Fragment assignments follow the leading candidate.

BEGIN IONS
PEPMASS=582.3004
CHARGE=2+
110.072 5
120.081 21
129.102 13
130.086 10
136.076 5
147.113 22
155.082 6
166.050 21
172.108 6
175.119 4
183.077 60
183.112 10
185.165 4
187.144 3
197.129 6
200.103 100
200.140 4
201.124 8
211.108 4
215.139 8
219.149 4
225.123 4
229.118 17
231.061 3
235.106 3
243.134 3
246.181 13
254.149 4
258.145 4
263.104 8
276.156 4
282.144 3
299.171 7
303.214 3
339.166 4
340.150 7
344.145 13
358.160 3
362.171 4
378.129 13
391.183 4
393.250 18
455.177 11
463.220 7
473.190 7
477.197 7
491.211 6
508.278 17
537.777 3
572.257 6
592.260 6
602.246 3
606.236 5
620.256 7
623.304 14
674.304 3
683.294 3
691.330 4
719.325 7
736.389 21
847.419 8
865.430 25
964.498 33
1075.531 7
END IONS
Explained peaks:
y1 +K: 147.113
y2 +V: 246.181
y3 +F: 393.250
y4 +D: 508.278
y5 +D: 623.304
y6 +L: 736.389
y7 +E: 865.430
y8 +V: 964.498
b2 +AQ: 200.103
b3 +V: 299.171
y1-H2O: 129.102
y1-NH3: 130.086
y7-H2O: 847.419
y9-NH3: 1075.531
y9-H2O++: 537.777
b2-NH3: 183.077
b3-NH3: 282.144
a2: 172.108
int. VE-CO: 201.124
int. VE-H2O: 211.108
int. EL-CO: 215.139
int. EL-H2O: 225.123
int. VE: 229.118
int. DD: 231.061
int. DF-CO: 235.106
int. EL: 243.134
int. DF: 263.104
int. ELD-H2O: 340.150
int. LDD: 344.145
int. ELD: 358.160
int. DFV: 362.171
int. DDF: 378.129
int. ELDD: 473.190
int. DDFV: 477.197
int. LDDF: 491.211
immonium F: 120.081
Ranked matches:
1) AQVELDDFVK (99%)
Molecular formula: C52H82N12O18; Monoisotopic mass: 1162.5870 Da; Error: -0.6 ppm; Explained intensity: 77%; Backbone bonds with an ion: 8 of 9; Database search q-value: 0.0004

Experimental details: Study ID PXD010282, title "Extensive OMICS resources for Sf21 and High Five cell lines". The study's record names Spodoptera frugiperda and Trichoplusia ni. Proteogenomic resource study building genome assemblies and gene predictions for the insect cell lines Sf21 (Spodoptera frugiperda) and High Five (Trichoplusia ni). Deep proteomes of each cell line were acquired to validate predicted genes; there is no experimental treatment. Digested with trypsin. Where isotope peaks gave a fragment's charge, it was converted to its singly charged m/z.